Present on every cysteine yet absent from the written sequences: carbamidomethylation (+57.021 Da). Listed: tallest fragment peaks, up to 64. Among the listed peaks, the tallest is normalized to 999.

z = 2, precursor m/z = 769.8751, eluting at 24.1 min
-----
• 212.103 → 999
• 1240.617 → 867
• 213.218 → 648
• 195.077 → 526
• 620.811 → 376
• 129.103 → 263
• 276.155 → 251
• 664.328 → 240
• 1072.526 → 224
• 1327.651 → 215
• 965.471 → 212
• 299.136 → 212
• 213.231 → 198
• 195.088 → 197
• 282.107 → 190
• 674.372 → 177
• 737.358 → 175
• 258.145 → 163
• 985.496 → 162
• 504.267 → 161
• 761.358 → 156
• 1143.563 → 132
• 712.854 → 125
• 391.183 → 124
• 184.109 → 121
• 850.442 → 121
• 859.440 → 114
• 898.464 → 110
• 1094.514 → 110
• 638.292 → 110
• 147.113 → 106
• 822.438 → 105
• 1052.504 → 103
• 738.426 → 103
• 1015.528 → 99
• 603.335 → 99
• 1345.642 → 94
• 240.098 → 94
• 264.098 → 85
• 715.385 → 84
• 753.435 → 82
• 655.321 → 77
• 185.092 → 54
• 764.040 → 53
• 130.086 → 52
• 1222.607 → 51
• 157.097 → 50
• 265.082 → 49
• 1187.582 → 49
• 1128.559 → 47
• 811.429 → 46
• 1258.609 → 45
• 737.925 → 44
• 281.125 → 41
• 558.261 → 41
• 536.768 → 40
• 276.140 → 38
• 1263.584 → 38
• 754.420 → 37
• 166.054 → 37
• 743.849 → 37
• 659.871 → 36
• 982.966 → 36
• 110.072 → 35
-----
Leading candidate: NPSPASSSHAVLDEK
Probability: 99%
Modifications: none; Chemical formula: C64H103N19O25; Calculated monoisotopic mass: 1537.7372 Da; Share of listed intensity explained: 66%; Backbone bonds with an ion: 14 of 14; Organism: Homo sapiens; Measured neutral mass: 1537.736 Da; Residues the ladder does not order: none
Ion assignments:
212.103 b2
1240.617 y12
195.077 b2-NH3
620.811 y12++
129.103 y1-H2O
276.155 y2
664.328 y13++
1072.526 y10
1327.651 y13
299.136 b3
282.107 b3-NH3
674.372 y6
258.145 y2-H2O
985.496 y9
504.267 y4
761.358 precursor-NH3++
1143.563 y11
712.854 y14++
391.183 y3
184.109 a2
898.464 y8
147.113 y1
603.335 y5
655.321 y13-H2O++
185.092 internal PS
130.086 y1-NH3
1222.607 y12-H2O
157.097 internal PS-CO
811.429 y7
281.125 b3-H2O
536.768 y10++
110.072 imm. H

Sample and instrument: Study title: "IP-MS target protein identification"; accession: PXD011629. Conditions of this sample: material: SDS-PAGE gel band of immunoprecipitate; treatment: immunoprecipitation with monoclonal antibody; extract: antibody pull-down, in-gel digest. Enzyme: trypsin. Fragmented using HCD.